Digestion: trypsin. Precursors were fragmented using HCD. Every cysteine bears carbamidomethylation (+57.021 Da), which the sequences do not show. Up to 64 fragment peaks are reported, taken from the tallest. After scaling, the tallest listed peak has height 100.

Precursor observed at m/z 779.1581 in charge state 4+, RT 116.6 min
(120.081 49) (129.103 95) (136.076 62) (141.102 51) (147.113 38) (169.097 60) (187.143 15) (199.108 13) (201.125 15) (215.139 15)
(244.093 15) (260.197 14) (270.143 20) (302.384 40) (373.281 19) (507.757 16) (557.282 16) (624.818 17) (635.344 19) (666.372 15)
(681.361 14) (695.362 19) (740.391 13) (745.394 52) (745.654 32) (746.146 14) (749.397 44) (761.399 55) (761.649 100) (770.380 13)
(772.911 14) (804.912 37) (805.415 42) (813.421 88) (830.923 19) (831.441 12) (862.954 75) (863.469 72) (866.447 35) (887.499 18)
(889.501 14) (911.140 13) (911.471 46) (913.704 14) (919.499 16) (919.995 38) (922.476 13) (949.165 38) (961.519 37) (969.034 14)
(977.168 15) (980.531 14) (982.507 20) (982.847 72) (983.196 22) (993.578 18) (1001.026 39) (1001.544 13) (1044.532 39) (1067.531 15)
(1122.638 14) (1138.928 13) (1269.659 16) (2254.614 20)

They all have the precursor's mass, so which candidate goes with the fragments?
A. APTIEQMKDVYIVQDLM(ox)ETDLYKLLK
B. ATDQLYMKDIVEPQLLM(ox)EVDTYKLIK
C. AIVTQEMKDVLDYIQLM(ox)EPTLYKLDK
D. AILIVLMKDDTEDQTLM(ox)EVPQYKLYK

Option A, APTIEQMKDVYIVQDLM(ox)ETDLYKLLK. Count of matched b and y ions: 20 for A, 4 for B, 3 for C and 2 for D.

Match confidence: 99%
Fragment assignments:
147.113 y1+
260.197 y2+
373.281 y3+
187.143 y3++
1122.638 y9+
1269.659 y10+
635.344 y10++
749.397 y12++
813.421 y13++
862.954 y14++
919.499 y15++
1001.026 y16++
911.140 y22+++
982.507 y24+++
761.399 y25++++
169.097 b2+
270.143 b3+
507.757 b9++
557.282 b10++
695.362 b12++
866.447 b15++
129.103 y1-H2O+
740.391 y12-H2O++
804.912 y13-NH3++
887.499 y15-CH4SO++
969.034 y16-CH4SO++
141.102 a2+
136.076 Y immonium
761.649 y25++++ isotope
805.415 y13-NH3++ isotope